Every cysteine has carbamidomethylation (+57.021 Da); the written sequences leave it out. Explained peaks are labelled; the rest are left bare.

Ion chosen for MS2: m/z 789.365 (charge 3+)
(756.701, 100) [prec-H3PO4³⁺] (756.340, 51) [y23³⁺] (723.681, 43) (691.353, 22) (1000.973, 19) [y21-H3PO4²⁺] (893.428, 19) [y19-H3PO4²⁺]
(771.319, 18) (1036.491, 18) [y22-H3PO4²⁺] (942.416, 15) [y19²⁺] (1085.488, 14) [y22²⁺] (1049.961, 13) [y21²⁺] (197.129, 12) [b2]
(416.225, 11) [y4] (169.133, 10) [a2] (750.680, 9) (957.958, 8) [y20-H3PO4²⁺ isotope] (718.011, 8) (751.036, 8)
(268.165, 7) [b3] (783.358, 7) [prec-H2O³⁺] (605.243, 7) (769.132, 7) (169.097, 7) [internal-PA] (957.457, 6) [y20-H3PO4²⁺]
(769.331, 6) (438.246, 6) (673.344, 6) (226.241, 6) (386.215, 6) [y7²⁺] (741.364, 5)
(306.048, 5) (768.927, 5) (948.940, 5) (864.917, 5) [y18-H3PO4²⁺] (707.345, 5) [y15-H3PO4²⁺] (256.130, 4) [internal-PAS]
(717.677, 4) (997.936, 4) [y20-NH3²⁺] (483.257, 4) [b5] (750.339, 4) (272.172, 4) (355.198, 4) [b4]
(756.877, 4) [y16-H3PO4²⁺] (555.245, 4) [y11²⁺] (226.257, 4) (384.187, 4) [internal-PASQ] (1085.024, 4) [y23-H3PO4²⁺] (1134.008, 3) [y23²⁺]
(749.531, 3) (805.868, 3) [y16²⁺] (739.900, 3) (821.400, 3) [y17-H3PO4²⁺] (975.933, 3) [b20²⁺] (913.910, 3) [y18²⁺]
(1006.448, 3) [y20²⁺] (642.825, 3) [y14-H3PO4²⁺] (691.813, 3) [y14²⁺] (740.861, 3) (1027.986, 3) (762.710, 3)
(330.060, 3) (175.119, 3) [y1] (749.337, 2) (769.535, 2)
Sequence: VPASQGSEVESSVGGGS[Phospho]AQRPGSR (confidence 75%); VPASQGSEVES[Phospho]SVGGGSAQRPGSR (confidence 10%); VPASQGSEVESS[Phospho]VGGGSAQRPGSR (confidence 10%)

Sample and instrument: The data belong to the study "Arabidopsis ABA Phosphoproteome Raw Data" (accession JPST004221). Sampled organism(s): Arabidopsis thaliana. Sample details: strain: Col-0; genotype: wild type; material: shoot; treatment: abscisic acid (ABA); dose: 50 µM; time: 90 min; extract: phosphopeptide enrichment (HAMMOC). Digestion protease: trypsin. The measurements used Q Exactive as the mass spectrometer and HCD for fragmentation.